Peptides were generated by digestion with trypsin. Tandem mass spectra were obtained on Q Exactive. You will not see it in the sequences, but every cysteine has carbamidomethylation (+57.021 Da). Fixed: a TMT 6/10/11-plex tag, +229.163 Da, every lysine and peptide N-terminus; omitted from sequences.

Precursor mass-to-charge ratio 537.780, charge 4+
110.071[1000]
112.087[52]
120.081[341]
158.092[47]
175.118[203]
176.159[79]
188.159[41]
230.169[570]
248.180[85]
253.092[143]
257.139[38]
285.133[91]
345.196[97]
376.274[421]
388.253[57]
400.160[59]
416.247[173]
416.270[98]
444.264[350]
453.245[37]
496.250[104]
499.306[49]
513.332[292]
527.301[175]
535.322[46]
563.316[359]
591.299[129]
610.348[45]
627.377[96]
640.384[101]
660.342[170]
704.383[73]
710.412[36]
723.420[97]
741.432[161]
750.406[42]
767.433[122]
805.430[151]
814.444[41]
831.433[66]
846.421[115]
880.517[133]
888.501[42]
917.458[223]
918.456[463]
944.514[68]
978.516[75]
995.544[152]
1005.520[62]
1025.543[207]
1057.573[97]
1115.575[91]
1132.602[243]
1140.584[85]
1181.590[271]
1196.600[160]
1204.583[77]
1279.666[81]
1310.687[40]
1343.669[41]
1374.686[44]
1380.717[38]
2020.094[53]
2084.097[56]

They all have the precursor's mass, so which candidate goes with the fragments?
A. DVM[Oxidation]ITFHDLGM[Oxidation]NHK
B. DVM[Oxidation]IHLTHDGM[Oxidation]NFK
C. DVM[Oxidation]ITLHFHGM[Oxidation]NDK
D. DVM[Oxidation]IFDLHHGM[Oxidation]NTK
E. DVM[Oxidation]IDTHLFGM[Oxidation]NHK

It is A, DVM[Oxidation]ITFHDLGM[Oxidation]NHK. Count the b and y ions that match: 14 for A, 5 for B, 7 for C, 5 for D and 10 for E.

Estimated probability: 99%
Fragment annotation:
110.071  immonium H
120.081  immonium F
230.169  whole tag
253.092  int. HD
257.139  int. FH-CO
285.133  int. FH
345.196  b1+
376.274  y1+
400.160  int. FHD
416.270  a2+
444.264  b2+
513.332  y2+
527.301  b3-CH4SO+
591.299  b3+
610.348  y3-NH3+
627.377  y3+
640.384  b4-CH4SO+
704.383  b4+
710.412  y4-CH4SO+
741.432  b5-CH4SO+
767.433  y5-CH4SO+
805.430  b5+
831.433  y5+
880.517  y6-CH4SO+
888.501  b6-CH4SO+
944.514  y6+
995.544  y7-CH4SO+
1132.602  y8-CH4SO+
1140.584  b8-CH4SO+
1196.600  y8+
1204.583  b8+
1279.666  y9-CH4SO+
1310.687  b10-CH4SO+
1343.669  y9+
1374.686  b10+
1380.717  y10-CH4SO+